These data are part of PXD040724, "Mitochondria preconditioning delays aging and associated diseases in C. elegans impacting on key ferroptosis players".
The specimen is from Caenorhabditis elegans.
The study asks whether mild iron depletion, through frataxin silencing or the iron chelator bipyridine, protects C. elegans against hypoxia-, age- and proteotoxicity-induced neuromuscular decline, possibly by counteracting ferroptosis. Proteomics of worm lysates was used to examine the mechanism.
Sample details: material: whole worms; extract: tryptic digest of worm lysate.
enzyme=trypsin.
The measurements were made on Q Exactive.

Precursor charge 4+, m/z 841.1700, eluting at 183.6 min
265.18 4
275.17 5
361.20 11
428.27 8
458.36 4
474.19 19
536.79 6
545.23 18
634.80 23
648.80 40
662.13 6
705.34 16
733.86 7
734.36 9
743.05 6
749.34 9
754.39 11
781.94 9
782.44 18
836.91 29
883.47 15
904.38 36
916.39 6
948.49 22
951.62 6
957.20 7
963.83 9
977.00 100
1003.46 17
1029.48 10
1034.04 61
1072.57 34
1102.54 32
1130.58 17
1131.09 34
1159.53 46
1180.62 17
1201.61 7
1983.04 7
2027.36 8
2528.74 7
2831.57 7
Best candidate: RSDDAPFDVVGHLGMSDYFGEIALLLDRPR, probability 0.90
Monoisotopic mass: 3360.6561 Da; Error: -1.6 ppm; Explained intensity: 51%; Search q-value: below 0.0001; From protein: cAMP-dependent protein kinase regulatory subunit (kin-2, P30625); Position in protein: 291-320; Organism: Caenorhabditis elegans; Measured neutral mass: 3360.651 Da; Order not fixed by the main ion series: R1-D4, P6-D8, M15-D17, Y18-D27, R28-R30
Annotated peaks: 428.27 [y3]; 474.19 [b4]; 545.23 [b5]; 648.80 [b12++]; 705.34 [b13++]; 733.86 [b14++]; 734.36 [b14++ isotope]; 781.94 [y13++]; 836.91 [precursor-NH3++++]; 904.38 [b8]; 948.49 [y16++]; 977.00 [y17++]; 1003.46 [b9]; 1130.58 [y20++]; 1159.53 [b11]